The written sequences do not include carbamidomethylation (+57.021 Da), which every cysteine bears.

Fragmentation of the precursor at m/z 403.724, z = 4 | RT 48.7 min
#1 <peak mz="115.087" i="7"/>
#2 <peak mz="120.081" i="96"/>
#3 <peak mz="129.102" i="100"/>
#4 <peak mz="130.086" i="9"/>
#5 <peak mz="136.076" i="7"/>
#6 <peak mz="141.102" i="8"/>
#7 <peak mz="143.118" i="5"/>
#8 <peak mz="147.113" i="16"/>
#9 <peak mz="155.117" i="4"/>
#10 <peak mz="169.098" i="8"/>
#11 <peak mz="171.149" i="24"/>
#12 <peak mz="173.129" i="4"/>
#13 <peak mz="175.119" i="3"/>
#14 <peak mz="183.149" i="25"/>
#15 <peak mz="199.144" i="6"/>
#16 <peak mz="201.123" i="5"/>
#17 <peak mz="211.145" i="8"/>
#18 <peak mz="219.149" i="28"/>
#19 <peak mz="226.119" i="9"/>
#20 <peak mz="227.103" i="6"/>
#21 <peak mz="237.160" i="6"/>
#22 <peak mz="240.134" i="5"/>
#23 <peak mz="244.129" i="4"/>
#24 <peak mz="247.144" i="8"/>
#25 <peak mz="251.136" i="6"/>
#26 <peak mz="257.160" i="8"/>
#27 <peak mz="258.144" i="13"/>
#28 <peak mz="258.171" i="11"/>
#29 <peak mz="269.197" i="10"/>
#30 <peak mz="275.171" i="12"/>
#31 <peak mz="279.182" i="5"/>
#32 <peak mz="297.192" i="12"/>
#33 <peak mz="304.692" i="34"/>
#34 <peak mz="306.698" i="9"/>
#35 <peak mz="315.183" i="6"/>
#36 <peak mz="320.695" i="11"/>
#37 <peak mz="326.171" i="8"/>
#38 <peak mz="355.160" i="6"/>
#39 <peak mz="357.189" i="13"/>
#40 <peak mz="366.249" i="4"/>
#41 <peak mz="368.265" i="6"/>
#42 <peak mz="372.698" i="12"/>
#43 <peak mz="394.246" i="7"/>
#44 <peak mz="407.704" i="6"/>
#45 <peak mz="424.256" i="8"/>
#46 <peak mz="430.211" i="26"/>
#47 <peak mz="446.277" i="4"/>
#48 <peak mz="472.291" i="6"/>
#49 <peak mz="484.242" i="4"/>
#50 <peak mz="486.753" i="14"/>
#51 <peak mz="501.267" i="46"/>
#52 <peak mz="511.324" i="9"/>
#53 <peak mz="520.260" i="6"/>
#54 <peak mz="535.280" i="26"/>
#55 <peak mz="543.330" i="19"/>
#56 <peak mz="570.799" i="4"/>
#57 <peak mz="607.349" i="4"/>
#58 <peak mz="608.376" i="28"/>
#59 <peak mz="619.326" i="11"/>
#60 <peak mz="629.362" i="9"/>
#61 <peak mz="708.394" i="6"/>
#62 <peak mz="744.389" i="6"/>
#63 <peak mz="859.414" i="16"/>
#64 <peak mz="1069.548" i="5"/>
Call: FVKPAPIDDKPEQK, high, 99%
Elemental formula: C74H118N18O22; Matched intensity: 73%; Bonds covered: 11 of 13; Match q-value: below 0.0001; Protein match: serine--tRNA ligase (NEMVEDRAFT_v1g239510, A7RN37); Protein positions: 466-479; Taxon: Nematostella vectensis; Precursor neutral mass: 1610.867 Da; Order not shown by the fragments: F1-V2, P11-E12
Peaks accounted for:
#1 <peak mz="115.087" i="7"/> = unassigned
#2 <peak mz="120.081" i="96"/> = immonium F
#3 <peak mz="129.102" i="100"/> = y1-H2O
#4 <peak mz="130.086" i="9"/> = y1-NH3
#5 <peak mz="136.076" i="7"/> = unassigned
#6 <peak mz="141.102" i="8"/> = internal-PA-CO
#7 <peak mz="143.118" i="5"/> = unassigned
#8 <peak mz="147.113" i="16"/> = y1
#9 <peak mz="155.117" i="4"/> = unassigned
#10 <peak mz="169.098" i="8"/> = internal-PA
#11 <peak mz="171.149" i="24"/> = unassigned
#12 <peak mz="173.129" i="4"/> = unassigned
#13 <peak mz="175.119" i="3"/> = unassigned
#14 <peak mz="183.149" i="25"/> = internal-PI-CO
#15 <peak mz="199.144" i="6"/> = unassigned
#16 <peak mz="201.123" i="5"/> = unassigned
#17 <peak mz="211.145" i="8"/> = internal-PI
#18 <peak mz="219.149" i="28"/> = a2
#19 <peak mz="226.119" i="9"/> = unassigned
#20 <peak mz="227.103" i="6"/> = internal-PE
#21 <peak mz="237.160" i="6"/> = unassigned
#22 <peak mz="240.134" i="5"/> = unassigned
#23 <peak mz="244.129" i="4"/> = internal-DK
#24 <peak mz="247.144" i="8"/> = b2
#25 <peak mz="251.136" i="6"/> = y4++
#26 <peak mz="257.160" i="8"/> = y2-H2O
#27 <peak mz="258.144" i="13"/> = y2-NH3
#28 <peak mz="258.171" i="11"/> = unassigned
#29 <peak mz="269.197" i="10"/> = unassigned
#30 <peak mz="275.171" i="12"/> = y2
#31 <peak mz="279.182" i="5"/> = unassigned
#32 <peak mz="297.192" i="12"/> = internal-KPA
#33 <peak mz="304.692" i="34"/> = unassigned
#34 <peak mz="306.698" i="9"/> = unassigned
#35 <peak mz="315.183" i="6"/> = y5++
#36 <peak mz="320.695" i="11"/> = b6++
#37 <peak mz="326.171" i="8"/> = internal-PID
#38 <peak mz="355.160" i="6"/> = internal-PEQ
#39 <peak mz="357.189" i="13"/> = y9+++
#40 <peak mz="366.249" i="4"/> = unassigned
#41 <peak mz="368.265" i="6"/> = unassigned
#42 <peak mz="372.698" i="12"/> = y6++
#43 <peak mz="394.246" i="7"/> = internal-KPAP
#44 <peak mz="407.704" i="6"/> = unassigned
#45 <peak mz="424.256" i="8"/> = unassigned
#46 <peak mz="430.211" i="26"/> = y7++
#47 <peak mz="446.277" i="4"/> = unassigned
#48 <peak mz="472.291" i="6"/> = b4
#49 <peak mz="484.242" i="4"/> = y4-NH3
#50 <peak mz="486.753" i="14"/> = y8++
#51 <peak mz="501.267" i="46"/> = y4
#52 <peak mz="511.324" i="9"/> = unassigned
#53 <peak mz="520.260" i="6"/> = unassigned
#54 <peak mz="535.280" i="26"/> = y9++
#55 <peak mz="543.330" i="19"/> = b5
#56 <peak mz="570.799" i="4"/> = y10++
#57 <peak mz="607.349" i="4"/> = unassigned
#58 <peak mz="608.376" i="28"/> = unassigned
#59 <peak mz="619.326" i="11"/> = y11++
#60 <peak mz="629.362" i="9"/> = y5
#61 <peak mz="708.394" i="6"/> = unassigned
#62 <peak mz="744.389" i="6"/> = y6
#63 <peak mz="859.414" i="16"/> = y7
#64 <peak mz="1069.548" i="5"/> = y9

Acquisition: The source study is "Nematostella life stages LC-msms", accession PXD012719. The sample comes from Nematostella vectensis. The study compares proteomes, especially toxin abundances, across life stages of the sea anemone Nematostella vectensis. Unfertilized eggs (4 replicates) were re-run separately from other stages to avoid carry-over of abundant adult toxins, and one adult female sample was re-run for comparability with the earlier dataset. The protease used was trypsin. Acquired on Q Exactive with HCD.